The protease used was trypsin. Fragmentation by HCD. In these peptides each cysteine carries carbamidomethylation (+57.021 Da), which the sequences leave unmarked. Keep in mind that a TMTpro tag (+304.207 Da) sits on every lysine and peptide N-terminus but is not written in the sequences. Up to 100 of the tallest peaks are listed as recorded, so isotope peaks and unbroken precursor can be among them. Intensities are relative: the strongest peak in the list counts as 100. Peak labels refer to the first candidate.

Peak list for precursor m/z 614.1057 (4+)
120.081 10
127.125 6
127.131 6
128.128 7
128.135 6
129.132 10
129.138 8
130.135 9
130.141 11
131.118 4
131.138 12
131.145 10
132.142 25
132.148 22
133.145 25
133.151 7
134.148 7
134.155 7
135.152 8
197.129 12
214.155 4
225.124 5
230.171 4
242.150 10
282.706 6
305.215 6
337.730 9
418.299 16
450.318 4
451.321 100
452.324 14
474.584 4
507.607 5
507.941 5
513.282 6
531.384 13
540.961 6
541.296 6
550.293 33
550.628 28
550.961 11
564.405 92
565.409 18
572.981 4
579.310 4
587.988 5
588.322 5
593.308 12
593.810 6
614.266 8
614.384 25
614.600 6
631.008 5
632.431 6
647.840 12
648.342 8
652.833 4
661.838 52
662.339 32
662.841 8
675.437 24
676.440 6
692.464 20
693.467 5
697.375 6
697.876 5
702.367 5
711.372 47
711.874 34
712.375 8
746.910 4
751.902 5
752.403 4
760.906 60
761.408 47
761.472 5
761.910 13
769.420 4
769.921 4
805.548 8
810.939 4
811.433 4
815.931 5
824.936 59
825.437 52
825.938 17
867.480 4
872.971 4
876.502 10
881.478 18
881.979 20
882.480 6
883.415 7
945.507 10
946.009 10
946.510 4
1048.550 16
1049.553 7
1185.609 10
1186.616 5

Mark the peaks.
{"451.321": "y1", "564.405": "y2", "760.906": "b11^2", "824.936": "b12^2", "661.838": "b9^2", "825.437": "b12^2 isotope", "761.408": "b11^2 isotope", "711.372": "b10^2", "711.874": "b10^2 isotope", "550.293": "b12^3", "662.339": "b9^2 isotope", "550.628": "b12^3 isotope", "133.145": "tag reporter", "132.142": "tag reporter", "675.437": "y3-NH3", "132.148": "tag reporter", "881.979": "b13^2 isotope", "692.464": "y3", "881.478": "b13^2", "565.409": "y2 isotope", "825.938": "b12^2 2nd isotope", "418.299": "b1", "1048.550": "b7", "452.324": "y1 isotope", "761.910": "b11^2 2nd isotope", "531.384": "b2", "131.138": "tag reporter", "593.308": "b8^2", "130.141": "tag reporter", "550.961": "b12^3 2nd isotope", "242.150": "QL internal", "945.507": "b14^2", "876.502": "b5", "1185.609": "b8", "129.132": "tag reporter", "131.145": "tag reporter", "946.009": "b14^2 isotope", "130.135": "tag reporter", "805.548": "y4", "662.841": "b9^2 2nd isotope", "135.152": "tag reporter", "129.138": "tag reporter", "712.375": "b10^2 2nd isotope", "133.151": "tag reporter", "134.155": "tag reporter", "1049.553": "b7 isotope", "128.128": "tag reporter", "134.148": "tag reporter", "127.131": "tag reporter", "593.810": "b8^2 isotope", "128.135": "tag reporter", "305.215": "tag ion", "127.125": "tag reporter", "882.480": "b13^2 2nd isotope", "282.706": "y2^2", "632.431": "b3", "676.440": "y3-NH3 isotope", "702.367": "b10-H2O^2", "507.941": "b11^3 isotope", "588.322": "b13^3 isotope", "1186.616": "b8 isotope", "587.988": "b13^3", "693.467": "y3 isotope", "751.902": "b11-H2O^2", "507.607": "b11^3", "815.931": "b12-H2O^2", "761.472": "b4", "214.155": "QL-CO internal", "474.584": "b10^3", "652.833": "b9-H2O^2", "752.403": "b11-H2O^2 isotope", "946.510": "b14^2 2nd isotope", "872.971": "b13-NH3^2"}

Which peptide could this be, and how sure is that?
* IITEN(deam)GDHHVVQLQLK (confidence 0.99)

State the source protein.
Plexin-A4 (Plxna4, Q80UG2), residues 622 to 637.

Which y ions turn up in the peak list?
y1, y2, y3 and y4.

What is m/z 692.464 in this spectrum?
mz=692.464; ion=y3; description=the last 3 residues (QLK), charge 1+

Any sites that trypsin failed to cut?
None were missed.